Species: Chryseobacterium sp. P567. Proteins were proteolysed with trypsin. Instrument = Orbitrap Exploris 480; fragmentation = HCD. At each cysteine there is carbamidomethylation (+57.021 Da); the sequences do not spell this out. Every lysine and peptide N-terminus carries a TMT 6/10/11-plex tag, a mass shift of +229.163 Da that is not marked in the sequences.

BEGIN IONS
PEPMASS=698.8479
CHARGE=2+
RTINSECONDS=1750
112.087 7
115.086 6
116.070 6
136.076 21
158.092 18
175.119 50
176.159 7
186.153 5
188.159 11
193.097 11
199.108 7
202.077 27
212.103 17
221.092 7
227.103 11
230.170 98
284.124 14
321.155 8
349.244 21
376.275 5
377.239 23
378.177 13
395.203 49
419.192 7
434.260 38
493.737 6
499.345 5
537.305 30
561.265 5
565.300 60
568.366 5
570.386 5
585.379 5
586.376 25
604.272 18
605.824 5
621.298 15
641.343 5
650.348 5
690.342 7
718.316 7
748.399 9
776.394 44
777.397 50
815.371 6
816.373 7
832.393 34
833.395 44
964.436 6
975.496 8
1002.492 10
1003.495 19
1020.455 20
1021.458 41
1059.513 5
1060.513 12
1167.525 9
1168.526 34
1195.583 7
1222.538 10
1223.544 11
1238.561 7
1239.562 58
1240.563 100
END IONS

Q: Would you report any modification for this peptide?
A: No reportable modification.

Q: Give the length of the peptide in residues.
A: It has 10 residues.

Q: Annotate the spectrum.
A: [(230.170, "intact tag"), (565.300, "b3"), (175.119, "y1"), (395.203, "y3"), (776.394, "b5"), (434.260, "b2"), (832.393, "y7"), (537.305, "a3"), (377.239, "b1"), (136.076, "imm. Y"), (349.244, "a1"), (1020.455, "y9"), (604.272, "y5-NH3"), (158.092, "y1-NH3"), (621.298, "y5"), (284.124, "PEG internal"), (378.177, "y3-NH3"), (1002.492, "b7"), (748.399, "a5"), (321.155, "y2-NH3"), (718.316, "y6-NH3"), (112.087, "imm. R-NH3"), (815.371, "y7-NH3"), (1059.513, "b8")]

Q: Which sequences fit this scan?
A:
1. FGMPNPEGYR (prob. 0.99)

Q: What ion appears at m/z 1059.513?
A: m/z 1059.513 represents b8, namely the first 8 residues (FGMPNPEG), charge 1+.

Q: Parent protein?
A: Acetyl-coenzyme A carboxylase carboxyl transferase subunit alpha (accA, A0A411DHZ3, Chryseobacterium indologenes), residues 129 to 138 (not unique: other genes encoding it, 1).